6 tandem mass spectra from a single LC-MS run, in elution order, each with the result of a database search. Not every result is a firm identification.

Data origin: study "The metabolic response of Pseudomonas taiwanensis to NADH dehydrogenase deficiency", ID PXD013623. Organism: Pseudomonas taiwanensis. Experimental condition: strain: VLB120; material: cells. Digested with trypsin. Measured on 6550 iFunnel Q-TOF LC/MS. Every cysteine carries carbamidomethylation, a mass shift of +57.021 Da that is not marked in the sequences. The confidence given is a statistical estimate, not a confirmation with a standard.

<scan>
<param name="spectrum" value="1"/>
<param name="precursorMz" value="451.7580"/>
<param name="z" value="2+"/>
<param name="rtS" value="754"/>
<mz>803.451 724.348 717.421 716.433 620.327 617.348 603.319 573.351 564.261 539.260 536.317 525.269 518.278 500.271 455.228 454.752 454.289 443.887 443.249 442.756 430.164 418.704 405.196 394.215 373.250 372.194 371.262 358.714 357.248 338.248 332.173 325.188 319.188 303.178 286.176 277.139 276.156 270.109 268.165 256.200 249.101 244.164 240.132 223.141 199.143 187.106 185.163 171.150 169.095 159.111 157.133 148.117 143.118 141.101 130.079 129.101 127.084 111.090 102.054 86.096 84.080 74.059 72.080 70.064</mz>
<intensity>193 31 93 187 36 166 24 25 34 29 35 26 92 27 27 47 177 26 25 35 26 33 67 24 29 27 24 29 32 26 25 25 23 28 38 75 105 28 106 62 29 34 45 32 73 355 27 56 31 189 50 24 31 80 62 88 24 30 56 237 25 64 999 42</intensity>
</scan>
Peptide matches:
  VSVVLEEK 50%
  VSVVIEEK 50%
The sequence fits with Ile and with Leu.
Precursor neutral mass: 901.501 Da
Fragment matches, taking the likeliest candidate: 72.080: imm(V); 84.080: imm(K-NH3); 86.096: imm(L/I); 102.054: imm(E); 129.101: y1-H2O; 159.111: a2; 169.095: b2-H2O; 171.150: int. VV-CO; 187.106: b2; 199.143: int. VV; 268.165: b3-H2O; 276.156: y2; 286.176: b3; 358.714: y6++; 405.196: y3; 442.756: precursor-H2O++; 443.249: precursor-NH3++; 500.271: y4-H2O; 518.278: y4; 617.348: y5; 716.433: y6; 803.451: y7

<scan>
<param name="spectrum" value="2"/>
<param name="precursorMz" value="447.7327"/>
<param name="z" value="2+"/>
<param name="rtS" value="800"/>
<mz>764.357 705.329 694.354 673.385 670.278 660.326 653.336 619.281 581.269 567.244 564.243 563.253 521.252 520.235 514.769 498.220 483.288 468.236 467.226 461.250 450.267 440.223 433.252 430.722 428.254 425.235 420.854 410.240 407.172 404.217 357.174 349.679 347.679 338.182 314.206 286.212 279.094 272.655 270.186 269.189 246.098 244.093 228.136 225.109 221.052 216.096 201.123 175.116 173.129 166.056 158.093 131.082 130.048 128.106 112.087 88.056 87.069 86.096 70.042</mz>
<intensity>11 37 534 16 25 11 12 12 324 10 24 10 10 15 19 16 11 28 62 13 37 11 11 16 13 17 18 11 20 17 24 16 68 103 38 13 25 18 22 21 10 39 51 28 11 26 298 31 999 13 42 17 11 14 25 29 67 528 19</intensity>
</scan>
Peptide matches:
  SLINEYR 99%
Mods: none
Calculated mass: 893.4607 Da
Precursor error: -11.0 ppm
Precursor neutral mass: 893.451 Da
Fragment matches: 86.096: imm(L/I); 112.087: imm(R-NH3); 158.093: y1-NH3; 173.129: a2; 175.116: y1; 201.123: b2; 216.096: int. NE-CO; 228.136: int. IN; 244.093: int. NE; 286.212: a3; 314.206: b3; 338.182: y2; 347.679: y5++; 357.174: int. INE; 404.217: y6++; 410.240: b4-H2O; 428.254: b4; 467.226: y3; 563.253: y4-H2O; 564.243: y4-NH3; 581.269: y4; 694.354: y5

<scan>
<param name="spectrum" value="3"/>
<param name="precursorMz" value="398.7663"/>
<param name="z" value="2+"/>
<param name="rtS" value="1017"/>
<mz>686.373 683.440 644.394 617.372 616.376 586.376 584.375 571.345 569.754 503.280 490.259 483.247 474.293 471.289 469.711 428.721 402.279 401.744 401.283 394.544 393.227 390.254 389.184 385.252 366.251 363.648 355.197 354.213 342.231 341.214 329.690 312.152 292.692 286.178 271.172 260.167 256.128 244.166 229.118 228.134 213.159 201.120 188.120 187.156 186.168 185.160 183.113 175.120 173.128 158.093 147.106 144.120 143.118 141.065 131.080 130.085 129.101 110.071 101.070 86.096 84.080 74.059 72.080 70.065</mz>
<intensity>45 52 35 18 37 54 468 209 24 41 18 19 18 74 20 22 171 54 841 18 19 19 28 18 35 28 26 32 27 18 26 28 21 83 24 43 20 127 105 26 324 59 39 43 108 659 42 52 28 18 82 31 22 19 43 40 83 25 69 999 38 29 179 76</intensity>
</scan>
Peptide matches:
  LVLVQPK 85%
Mods: none
Calculated mass: 795.5218 Da
Precursor error: -4.7 ppm
Precursor neutral mass: 795.518 Da
Fragment matches: 70.065: imm(P); 72.080: imm(V); 84.080: imm(K-NH3); 86.096: imm(L/I); 101.070: imm(Q); 129.101: y1-H2O; 130.085: y1-NH3; 213.159: b2; 244.166: y2; 292.692: y5++; 341.214: int. LVQ; 342.231: y6++; 354.213: y3-H2O; 355.197: y3-NH3; 390.254: precursor-NH3++; 471.289: y4; 584.375: y5; 683.440: y6

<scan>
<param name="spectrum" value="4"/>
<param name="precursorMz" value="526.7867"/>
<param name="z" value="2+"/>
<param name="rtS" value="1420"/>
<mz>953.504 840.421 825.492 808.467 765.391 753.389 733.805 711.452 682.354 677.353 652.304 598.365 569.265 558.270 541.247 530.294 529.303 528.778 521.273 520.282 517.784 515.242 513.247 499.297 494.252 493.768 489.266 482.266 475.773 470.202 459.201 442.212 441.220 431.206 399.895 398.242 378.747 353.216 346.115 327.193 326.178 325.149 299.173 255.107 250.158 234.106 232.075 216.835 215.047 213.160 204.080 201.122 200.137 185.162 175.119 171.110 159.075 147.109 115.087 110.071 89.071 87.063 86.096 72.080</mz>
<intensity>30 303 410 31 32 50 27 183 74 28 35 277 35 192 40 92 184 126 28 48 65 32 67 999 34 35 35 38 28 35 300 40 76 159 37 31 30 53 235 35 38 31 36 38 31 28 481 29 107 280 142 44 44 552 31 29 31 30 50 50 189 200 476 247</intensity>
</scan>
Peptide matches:
  VLSAIQDHLG 99%
Mods: none
Calculated mass: 1051.5662 Da
Precursor error: -7.0 ppm
Precursor neutral mass: 1051.559 Da
Fragment matches: 72.080: imm(V); 86.096: imm(L/I); 110.071: imm(H); 185.162: a2; 213.160: b2; 326.178: y3; 353.216: b4-H2O; 489.266: b9++; 517.784: precursor-H2O++; 569.265: y5; 682.354: y6; 753.389: y7; 840.421: y8; 953.504: y9

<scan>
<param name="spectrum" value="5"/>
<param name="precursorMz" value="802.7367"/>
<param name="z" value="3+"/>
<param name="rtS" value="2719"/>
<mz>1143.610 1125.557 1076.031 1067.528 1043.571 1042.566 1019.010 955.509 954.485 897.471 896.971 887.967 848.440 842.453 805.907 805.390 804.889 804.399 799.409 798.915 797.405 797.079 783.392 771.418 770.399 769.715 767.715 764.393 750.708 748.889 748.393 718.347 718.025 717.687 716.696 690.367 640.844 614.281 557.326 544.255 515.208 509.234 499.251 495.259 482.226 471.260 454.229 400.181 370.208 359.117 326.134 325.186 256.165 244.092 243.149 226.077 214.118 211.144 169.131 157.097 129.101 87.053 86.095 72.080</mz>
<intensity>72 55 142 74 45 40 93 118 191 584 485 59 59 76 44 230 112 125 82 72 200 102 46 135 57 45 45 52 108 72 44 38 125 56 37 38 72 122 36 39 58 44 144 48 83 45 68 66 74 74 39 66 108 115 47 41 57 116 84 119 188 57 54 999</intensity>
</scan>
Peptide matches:
  VGVNEDPVTGSAHTSLAPLWAER 99%
Mods: none
Calculated mass: 2405.1975 Da
Precursor error: -3.8 ppm
Precursor neutral mass: 2405.188 Da
Fragment matches: 72.080: imm(V); 86.095: imm(L/I); 129.101: a2; 157.097: b2; 211.144: int. PL; 214.118: int. VN; 244.092: int. NE; 256.165: b3; 359.117: int. NED; 370.208: b4; 400.181: int. GVNE; 471.260: a5; 482.226: b5-NH3; 499.251: b5; 544.255: y4-NH3; 614.281: b6; 640.844: y11++; 717.687: y20+++; 718.025: y20+++ isotope; 748.393: y14++; 748.889: y14++ isotope; 750.708: y21+++; 769.715: y22+++; 771.418: y6; 797.079: precursor-NH3+++; 798.915: y15++; 842.453: y7; 848.440: y16++; 887.967: y17-H2O++; 896.971: y17++; 897.471: y17++ isotope; 954.485: y18++; 1019.010: y19++; 1042.566: y9; 1043.571: y9 isotope; 1067.528: y20-NH3++; 1076.031: y20++; 1125.557: y21++; 1143.610: y10

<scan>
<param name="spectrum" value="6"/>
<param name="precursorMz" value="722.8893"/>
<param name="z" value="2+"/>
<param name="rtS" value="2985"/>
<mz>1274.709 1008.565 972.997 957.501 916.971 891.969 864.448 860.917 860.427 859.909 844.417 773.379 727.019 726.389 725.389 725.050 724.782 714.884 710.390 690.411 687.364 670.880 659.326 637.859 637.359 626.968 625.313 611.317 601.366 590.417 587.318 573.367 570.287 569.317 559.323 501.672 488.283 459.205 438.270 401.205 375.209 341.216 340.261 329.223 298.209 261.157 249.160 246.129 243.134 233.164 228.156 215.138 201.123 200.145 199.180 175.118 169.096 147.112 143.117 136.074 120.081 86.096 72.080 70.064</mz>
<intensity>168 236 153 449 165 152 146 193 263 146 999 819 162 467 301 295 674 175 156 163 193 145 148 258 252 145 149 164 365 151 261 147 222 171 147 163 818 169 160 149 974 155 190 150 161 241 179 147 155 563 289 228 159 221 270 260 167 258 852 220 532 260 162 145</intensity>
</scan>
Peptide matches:
  FLNLIAGEPDISR 99%
Mods: none
Calculated mass: 1443.7722 Da
Precursor error: -5.6 ppm
Precursor neutral mass: 1443.764 Da
Fragment matches: 70.064: imm(P); 86.096: imm(L/I); 120.081: imm(F); 175.118: y1; 233.164: a2; 261.157: b2; 341.216: int. LNL; 375.209: b3; 488.283: b4; 570.287: y5-NH3; 587.318: y5; 601.366: b5; 773.379: y7; 844.417: y8; 957.501: y9